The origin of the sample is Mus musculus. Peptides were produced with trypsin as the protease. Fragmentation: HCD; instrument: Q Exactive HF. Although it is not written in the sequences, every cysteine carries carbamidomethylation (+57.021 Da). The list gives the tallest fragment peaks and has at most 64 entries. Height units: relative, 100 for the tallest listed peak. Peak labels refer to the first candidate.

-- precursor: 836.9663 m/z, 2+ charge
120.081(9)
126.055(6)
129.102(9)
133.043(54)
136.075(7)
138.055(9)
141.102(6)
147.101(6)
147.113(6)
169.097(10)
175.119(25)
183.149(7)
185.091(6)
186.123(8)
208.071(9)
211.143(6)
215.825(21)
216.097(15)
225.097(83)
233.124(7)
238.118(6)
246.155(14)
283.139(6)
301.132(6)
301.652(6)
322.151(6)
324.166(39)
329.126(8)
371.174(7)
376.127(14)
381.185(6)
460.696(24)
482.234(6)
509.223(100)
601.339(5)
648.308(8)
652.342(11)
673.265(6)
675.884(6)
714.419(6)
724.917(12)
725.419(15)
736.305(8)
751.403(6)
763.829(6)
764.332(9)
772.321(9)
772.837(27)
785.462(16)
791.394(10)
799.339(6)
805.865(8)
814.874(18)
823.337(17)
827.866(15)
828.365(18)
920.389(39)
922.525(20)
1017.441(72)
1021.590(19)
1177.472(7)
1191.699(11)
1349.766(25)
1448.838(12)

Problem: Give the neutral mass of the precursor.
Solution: A neutral mass of 1671.918 Da follows from (m/z − 1.00728) × 2.

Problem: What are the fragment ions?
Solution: y1 = 175.119, internal GTG = 216.097, b2 = 225.097, b3 = 324.166, b4 = 381.185, b5 = 482.234, y5 = 601.339, b7 = 652.342, y6 = 714.419, y14^2 = 724.917, y14^2 iso1 = 725.419, b8 = 751.403, y7 = 785.462, y8 = 922.525, y9 = 1021.590, y11 = 1191.699, y13 = 1349.766, y14 = 1448.838

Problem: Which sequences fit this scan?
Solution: SHVGTGIVHAINNVVR
Probability correct: 0.99
Competing matches: n/a

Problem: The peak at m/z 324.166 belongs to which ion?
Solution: m/z 324.166 represents b3, namely the first 3 residues (SHV), charge 1+.

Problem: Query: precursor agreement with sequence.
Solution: Against the calculated m/z of 836.9657, the error is +0.7 ppm.

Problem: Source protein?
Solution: Collagen alpha-2(VI) chain (Col6a2, Q02788), residues 930 to 945.